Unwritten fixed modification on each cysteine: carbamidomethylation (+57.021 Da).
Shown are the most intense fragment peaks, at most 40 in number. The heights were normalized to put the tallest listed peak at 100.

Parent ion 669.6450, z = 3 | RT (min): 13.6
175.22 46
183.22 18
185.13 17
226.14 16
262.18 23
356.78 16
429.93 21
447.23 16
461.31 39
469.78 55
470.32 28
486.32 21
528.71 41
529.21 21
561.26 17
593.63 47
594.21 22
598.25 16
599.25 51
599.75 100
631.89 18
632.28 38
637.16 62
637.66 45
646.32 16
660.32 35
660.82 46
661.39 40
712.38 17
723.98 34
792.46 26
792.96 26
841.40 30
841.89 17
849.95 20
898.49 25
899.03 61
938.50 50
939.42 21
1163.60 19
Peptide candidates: {"IPDHPRSS[Phospho]VPENHAQSR": "50%", "IPDHPRS[Phospho]SVPENHAQSR": "45%"}
Protein match: Serine/arginine repetitive matrix protein 2 (Srrm2, Q8BTI8); Species: Mus musculus; Measured neutral mass: 2005.913 Da
Peak assignments (first sequence): 175.22 y1, 183.22 a2, 262.18 y2, 356.78 y6++, 461.31 y4, 469.78 y8++, 598.25 y5, 599.75 y15+++ or b11-H3PO4++, 632.28 y16+++, 637.16 p-H3PO4+++, 646.32 y11++, 712.38 y6, 792.46 y14-H3PO4++, 841.40 y7, 849.95 y15-H3PO4++, 898.49 y16-H3PO4++, 899.03 y15++, 938.50 y8, 939.42 y8 13C

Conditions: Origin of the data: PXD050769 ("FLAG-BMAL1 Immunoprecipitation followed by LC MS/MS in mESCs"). Sampled organism(s): Mus musculus. Sample details: strain: embryonic stem cells; material: nuclear extract; genotype: FLAG-BMAL1 expressing; treatment: anti-FLAG immunoprecipitation; extract: anti-FLAG pull-down, on-bead tryptic digest. enzyme=trypsin. Instrument = LTQ Orbitrap; fragmentation = HCD. MS2 resolution: low (0.5 m/z tolerance).